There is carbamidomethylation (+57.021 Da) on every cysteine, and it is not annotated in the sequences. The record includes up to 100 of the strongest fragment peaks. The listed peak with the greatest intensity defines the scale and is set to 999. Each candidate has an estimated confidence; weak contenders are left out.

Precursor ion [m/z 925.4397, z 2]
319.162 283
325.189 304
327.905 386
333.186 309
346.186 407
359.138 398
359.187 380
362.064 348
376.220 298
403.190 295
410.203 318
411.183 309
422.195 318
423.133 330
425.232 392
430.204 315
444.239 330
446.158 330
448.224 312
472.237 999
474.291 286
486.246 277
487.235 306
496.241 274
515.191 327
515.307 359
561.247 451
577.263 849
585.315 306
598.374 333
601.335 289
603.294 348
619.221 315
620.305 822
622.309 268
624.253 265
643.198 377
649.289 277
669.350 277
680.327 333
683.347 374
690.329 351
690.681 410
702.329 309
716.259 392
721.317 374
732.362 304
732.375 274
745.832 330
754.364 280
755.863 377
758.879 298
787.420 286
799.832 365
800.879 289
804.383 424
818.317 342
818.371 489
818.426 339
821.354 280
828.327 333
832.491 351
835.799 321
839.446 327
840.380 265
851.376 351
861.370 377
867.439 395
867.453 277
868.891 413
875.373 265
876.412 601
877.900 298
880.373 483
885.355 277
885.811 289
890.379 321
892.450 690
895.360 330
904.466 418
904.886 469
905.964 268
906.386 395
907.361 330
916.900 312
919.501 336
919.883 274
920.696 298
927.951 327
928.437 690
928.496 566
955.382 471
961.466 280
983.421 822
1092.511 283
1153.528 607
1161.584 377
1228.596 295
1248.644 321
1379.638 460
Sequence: ITQEPQGLGYWEAW[Oxidation]R
How sure: moderate
Observed mass: 1848.865 Da
Peak annotations: 325.189 = b3-H2O, 444.239 = a4, 448.224 = y3, 472.237 = b4, 577.263 = y4, 680.327 = b6-NH3, 745.832 = y12-NH3 2+, 754.364 = b7, 818.371 = y13 2+, 839.446 = a8, 867.453 = b8, 868.891 = y14 2+, 983.421 = y7, 1153.528 = y9

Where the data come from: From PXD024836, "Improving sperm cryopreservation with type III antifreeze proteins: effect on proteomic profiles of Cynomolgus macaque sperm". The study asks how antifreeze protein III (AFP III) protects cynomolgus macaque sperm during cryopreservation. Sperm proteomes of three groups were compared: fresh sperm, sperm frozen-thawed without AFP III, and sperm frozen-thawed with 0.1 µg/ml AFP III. Washed sperm were sonicated in lysis buffer, and protein was quantified by BCA and digested with trypsin. Peptides were separated on a 25 cm C18 column with a nanoElute UHPLC and analysed label-free on a timsTOF Pro in PASEF mode. The protein sample was treated with trypsin for digestion. Measurements were performed with timsTOF Pro as the instrument.